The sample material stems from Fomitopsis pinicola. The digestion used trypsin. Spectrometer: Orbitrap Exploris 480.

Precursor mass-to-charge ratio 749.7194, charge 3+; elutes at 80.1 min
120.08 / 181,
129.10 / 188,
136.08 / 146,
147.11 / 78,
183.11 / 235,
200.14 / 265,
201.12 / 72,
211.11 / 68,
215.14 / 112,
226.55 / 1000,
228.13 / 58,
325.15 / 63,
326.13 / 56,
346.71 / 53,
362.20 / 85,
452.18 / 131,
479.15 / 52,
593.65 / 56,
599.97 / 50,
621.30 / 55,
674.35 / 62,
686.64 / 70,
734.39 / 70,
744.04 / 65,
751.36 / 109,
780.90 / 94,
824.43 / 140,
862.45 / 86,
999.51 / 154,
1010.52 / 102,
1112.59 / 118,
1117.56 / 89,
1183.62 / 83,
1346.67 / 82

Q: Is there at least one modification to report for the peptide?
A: None to report.

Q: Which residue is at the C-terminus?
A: That is lysine (K).

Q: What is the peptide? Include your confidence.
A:
1) QVDGSLSTLYALHQIMQSQK, confident, 99%

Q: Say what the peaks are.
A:
- 129.10: y1-H2O+
- 136.08: Y immonium
- 147.11: y1+
- 183.11: internal SL-H2O
- 200.14: a2+
- 201.12: internal SL
- 211.11: b2-NH3+
- 215.14: internal TL
- 228.13: b2+
- 325.15: b3-H2O+
- 326.13: b3-NH3+
- 362.20: y3+
- 621.30: y5+
- 734.39: y6+
- 744.04: precursor-NH3+++
- 780.90: y13++
- 824.43: y14++
- 862.45: y7+
- 999.51: y8+
- 1010.52: y18++
- 1112.59: y9+
- 1117.56: b11-H2O+
- 1183.62: y10+
- 1346.67: y11+

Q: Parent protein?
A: FMN hydroxy acid dehydrogenase domain-containing protein (FOMPIDRAFT_1023862, S8E6K3, Fomitopsis schrenkii), residues 329 to 348.

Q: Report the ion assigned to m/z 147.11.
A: mz=147.11; ion=y1+; description=the last residue (K), charge 1+